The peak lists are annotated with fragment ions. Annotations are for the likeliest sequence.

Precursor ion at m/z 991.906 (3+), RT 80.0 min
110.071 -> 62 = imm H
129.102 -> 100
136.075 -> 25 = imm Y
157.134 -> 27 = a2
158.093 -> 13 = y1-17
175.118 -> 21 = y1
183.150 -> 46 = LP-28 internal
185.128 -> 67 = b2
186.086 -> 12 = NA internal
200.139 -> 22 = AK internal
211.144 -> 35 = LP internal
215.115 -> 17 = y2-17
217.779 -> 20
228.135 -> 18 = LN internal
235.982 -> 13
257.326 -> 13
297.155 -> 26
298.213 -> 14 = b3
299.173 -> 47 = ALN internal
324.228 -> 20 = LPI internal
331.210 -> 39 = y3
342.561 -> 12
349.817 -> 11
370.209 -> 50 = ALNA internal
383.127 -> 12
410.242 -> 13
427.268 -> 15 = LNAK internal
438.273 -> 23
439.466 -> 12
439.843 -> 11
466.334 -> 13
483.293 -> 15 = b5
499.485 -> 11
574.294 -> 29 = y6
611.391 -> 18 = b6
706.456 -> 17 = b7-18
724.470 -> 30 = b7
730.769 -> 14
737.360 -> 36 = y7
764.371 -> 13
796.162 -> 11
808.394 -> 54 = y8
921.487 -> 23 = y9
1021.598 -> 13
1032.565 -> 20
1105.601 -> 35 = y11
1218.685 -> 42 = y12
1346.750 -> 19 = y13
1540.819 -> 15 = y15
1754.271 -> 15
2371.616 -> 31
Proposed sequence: IALNAKLPILGICLGHQLIALAYGGEVGR
Match probability: 99%
Calculated monoisotopic mass: 2972.6998 Da; Cleavage: one end was not made by the enzyme; Order taken from the database: I1-A2, N4-A5, P8-L14, G15-H16, I19-A20, G24-E26, V27-G28

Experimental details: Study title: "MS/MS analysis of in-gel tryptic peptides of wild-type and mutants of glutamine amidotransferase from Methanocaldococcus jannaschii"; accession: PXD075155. Sample: Methanocaldococcus jannaschii. Conditions of this sample: material: purified recombinant glutamine amidotransferase, in-gel tryptic peptides; genotype: D110N substitution. Peptides were produced with trypsin as the protease. Recorded on Q Exactive HF.